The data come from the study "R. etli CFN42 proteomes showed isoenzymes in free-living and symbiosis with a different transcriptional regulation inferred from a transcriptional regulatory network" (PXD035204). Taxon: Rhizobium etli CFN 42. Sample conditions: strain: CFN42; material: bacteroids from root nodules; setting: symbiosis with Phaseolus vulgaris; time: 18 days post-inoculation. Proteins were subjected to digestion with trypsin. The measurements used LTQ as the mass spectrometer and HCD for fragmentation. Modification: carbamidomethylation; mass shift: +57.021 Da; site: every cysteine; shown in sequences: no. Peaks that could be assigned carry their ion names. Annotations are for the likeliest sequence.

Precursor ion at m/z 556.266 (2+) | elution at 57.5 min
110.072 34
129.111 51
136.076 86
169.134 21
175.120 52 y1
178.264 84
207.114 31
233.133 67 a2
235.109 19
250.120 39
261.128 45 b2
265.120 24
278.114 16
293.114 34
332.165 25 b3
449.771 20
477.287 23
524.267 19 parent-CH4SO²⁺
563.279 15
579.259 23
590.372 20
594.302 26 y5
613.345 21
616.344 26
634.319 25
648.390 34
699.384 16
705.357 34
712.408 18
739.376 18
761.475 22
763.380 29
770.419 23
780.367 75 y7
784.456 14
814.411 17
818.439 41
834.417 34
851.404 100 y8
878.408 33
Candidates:
#1 M[Oxidation]LAGEFSANR (confidence 90%)
Modifications: oxidation on M1
Backbone bonds with an ion: 4 of 9
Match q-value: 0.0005